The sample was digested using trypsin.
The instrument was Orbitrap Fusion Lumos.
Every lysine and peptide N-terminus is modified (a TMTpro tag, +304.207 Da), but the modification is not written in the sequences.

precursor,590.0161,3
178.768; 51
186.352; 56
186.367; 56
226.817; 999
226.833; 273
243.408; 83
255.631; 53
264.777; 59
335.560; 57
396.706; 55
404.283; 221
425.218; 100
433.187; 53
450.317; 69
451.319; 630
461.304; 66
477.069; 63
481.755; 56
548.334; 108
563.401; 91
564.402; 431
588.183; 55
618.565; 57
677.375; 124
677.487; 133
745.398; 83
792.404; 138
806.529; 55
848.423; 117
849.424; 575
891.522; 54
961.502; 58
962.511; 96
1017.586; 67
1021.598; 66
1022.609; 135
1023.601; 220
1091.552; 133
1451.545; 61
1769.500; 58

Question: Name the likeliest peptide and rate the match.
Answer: VGSEN(deam)GLELLK
Confidence: almost certain, 99%

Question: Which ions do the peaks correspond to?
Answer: 404.283 [b1]; 451.319 [y1]; 461.304 [b2]; 548.334 [b3]; 564.402 [y2]; 677.375 [b4]; 677.487 [y3]; 792.404 [b5]; 806.529 [y4]; 849.424 [b6]; 962.511 [b7]; 1091.552 [b8]

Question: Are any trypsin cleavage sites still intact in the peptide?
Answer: There are none.

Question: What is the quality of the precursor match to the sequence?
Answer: Theoretical m/z 590.0164; mass error -0.6 ppm.